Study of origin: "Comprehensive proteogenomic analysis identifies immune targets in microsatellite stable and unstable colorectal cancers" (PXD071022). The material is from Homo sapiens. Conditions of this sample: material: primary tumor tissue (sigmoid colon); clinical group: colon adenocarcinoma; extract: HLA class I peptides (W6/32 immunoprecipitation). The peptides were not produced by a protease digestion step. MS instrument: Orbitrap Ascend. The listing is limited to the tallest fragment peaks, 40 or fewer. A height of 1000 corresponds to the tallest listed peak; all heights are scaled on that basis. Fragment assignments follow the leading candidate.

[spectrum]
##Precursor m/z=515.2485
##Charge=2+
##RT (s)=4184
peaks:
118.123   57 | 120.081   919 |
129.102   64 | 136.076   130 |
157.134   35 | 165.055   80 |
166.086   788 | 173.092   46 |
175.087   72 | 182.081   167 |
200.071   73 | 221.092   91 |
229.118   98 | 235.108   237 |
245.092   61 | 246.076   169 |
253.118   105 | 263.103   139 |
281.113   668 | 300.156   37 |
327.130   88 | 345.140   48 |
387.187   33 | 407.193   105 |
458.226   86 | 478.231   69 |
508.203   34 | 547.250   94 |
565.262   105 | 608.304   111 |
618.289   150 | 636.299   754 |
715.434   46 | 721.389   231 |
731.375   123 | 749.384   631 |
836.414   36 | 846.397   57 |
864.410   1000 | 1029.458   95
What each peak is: y(1) at 166.086, y(2) at 281.113, b(3) at 407.193, b(4) at 478.231, b(5) at 565.262, b(6) at 636.299, b(7) at 749.384, b(8) at 864.410, y(2)-18 at 263.103, b(5)-18 at 547.250, b(6)-18 at 618.289, b(7)-18 at 731.375, b(8)-18 at 846.397, a(6) at 608.304, a(7) at 721.389, a(8) at 836.414, int. ID at 229.118, int. AID at 300.156, int. DASA at 345.140, int. SAID at 387.187, imm F at 120.081, imm Y at 136.076
Best match: KYDASAIDF 99%
Calculated mass: 1028.4815 Da; Explained intensity: 80%; Bonds covered: 6 of 8; Species: Homo sapiens; Order not shown by the fragments: K1-D3